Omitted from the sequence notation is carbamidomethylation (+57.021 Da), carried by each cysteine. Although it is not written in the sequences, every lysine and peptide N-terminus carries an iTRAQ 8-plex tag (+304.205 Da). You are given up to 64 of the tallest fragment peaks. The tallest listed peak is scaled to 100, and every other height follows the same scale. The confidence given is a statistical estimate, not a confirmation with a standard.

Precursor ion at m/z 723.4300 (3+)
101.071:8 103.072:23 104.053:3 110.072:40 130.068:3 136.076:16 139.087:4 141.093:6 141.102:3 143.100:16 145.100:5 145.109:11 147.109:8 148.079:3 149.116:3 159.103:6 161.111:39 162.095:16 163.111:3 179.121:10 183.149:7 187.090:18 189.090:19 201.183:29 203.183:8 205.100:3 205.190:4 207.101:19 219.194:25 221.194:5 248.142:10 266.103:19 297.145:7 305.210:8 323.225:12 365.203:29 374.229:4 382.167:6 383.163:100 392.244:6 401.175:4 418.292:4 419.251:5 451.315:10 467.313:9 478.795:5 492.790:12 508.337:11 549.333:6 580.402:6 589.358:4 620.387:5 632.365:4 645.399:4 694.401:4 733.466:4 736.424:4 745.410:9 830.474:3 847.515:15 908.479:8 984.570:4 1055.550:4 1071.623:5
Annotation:
ion	m/z
immonium Q	101.071
immonium H	110.072
tag ion	305.210
y(1)	451.315
b(6)++	492.790
y(2)	508.337
b(7)++	549.333
b(3)	620.387
y(3)	645.399
b(4)	733.466
y(5)	830.474
b(5)	847.515
b(6)	984.570
y(7)	1071.623
Best hit: TTLLNHILQANHGK (99%)
Backbone bonds with an ion: 9 of 13
From protein: CobW C-terminal domain-containing protein (PCOR1329_LOCUS36855, A0ABN9T9A8)
Residues: 143-156
Observed mass: 2167.268 Da
Order taken from the database: T1-L3, L8-Q9, A10-N11

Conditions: Taxon: Prorocentrum donghaiense. Sample details: material: cells; medium: K medium in filtered seawater (30 psu); itraq mix: 19, 22, 25 and 28 °C, two biological replicates each. Digestion protease: trypsin. Run on Q Exactive, fragmented with HCD.